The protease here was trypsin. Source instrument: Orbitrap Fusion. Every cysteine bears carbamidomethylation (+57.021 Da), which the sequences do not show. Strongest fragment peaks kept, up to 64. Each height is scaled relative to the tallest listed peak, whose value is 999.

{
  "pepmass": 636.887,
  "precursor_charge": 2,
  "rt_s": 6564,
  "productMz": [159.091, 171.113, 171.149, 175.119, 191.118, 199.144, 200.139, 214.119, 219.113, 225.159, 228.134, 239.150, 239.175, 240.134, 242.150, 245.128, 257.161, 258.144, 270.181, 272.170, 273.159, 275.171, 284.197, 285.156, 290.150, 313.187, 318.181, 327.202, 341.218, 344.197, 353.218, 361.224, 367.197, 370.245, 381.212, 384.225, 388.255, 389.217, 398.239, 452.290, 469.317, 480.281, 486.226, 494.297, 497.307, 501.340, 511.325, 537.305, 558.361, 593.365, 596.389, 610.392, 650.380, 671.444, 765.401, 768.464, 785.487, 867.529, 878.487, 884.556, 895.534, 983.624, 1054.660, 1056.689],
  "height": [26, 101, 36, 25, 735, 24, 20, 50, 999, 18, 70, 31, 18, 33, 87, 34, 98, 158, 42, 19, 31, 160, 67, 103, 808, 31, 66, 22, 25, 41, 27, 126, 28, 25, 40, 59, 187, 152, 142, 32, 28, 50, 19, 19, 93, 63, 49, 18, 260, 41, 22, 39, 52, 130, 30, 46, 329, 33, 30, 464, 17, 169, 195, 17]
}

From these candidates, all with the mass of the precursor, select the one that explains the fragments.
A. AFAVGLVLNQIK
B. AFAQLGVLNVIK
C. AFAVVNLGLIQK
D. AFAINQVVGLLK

Choose C, AFAVVNLGLIQK.

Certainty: 99%
Explained peaks: [(275.171, "y2"), (388.255, "y3"), (501.340, "y4"), (558.361, "y5"), (671.444, "y6"), (785.487, "y7"), (884.556, "y8"), (983.624, "y9"), (1054.660, "y10"), (219.113, "b2"), (290.150, "b3"), (389.217, "b4"), (257.161, "y2-18"), (258.144, "y2-17"), (370.245, "y3-18"), (768.464, "y7-17"), (867.529, "y8-17"), (191.118, "a2"), (361.224, "a4"), (171.113, "int. AV"), (171.149, "int. VV-28"), (199.144, "int. VV"), (200.139, "int. NL-28"), (214.119, "int. VN"), (228.134, "int. NL"), (242.150, "int. IQ"), (270.181, "int. AVV"), (284.197, "int. LGL"), (285.156, "int. NLG"), (313.187, "int. VVN"), (318.181, "int. FAV"), (327.202, "int. VNL"), (384.225, "int. AVVN"), (398.239, "int. NLGL")]